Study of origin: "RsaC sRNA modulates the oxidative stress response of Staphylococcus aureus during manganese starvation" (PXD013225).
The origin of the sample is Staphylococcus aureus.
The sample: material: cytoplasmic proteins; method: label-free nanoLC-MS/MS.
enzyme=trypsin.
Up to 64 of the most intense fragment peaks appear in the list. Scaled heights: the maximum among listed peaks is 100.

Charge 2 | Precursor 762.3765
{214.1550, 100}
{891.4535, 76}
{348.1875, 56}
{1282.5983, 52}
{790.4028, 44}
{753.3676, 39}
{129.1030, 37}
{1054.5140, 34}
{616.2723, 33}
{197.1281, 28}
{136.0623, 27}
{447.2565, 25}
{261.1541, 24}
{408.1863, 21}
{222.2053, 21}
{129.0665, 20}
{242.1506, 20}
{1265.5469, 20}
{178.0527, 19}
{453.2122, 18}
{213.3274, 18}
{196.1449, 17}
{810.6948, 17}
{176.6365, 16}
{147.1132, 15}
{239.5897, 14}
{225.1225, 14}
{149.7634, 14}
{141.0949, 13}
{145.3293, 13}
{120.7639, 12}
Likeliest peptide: QINNYTSQQVSNK
Conf.: almost certain, 99%
Molecular formula: C63H102N20O24
Precursor error: +0.6 ppm
Bonds covered: 8 of 12
Observed mass: 1522.738 Da
Order not shown by the fragments: Q1-I2, S7-Q9
Ions assigned:
{214.1550, 100} = a2
{891.4535, 76} = y8
{348.1875, 56} = y3
{1282.5983, 52} = y11
{790.4028, 44} = y7
{753.3676, 39} = parent-H2O++
{129.1030, 37} = y1-H2O
{1054.5140, 34} = y9
{616.2723, 33} = b5-NH3
{197.1281, 28} = none
{136.0623, 27} = none
{447.2565, 25} = y4
{261.1541, 24} = y2
{408.1863, 21} = none
{222.2053, 21} = none
{129.0665, 20} = none
{242.1506, 20} = b2
{1265.5469, 20} = none
{178.0527, 19} = none
{453.2122, 18} = b4-NH3
{213.3274, 18} = none
{196.1449, 17} = none
{810.6948, 17} = none
{176.6365, 16} = none
{147.1132, 15} = y1
{239.5897, 14} = none
{225.1225, 14} = b2-NH3
{149.7634, 14} = none
{141.0949, 13} = none
{145.3293, 13} = none
{120.7639, 12} = none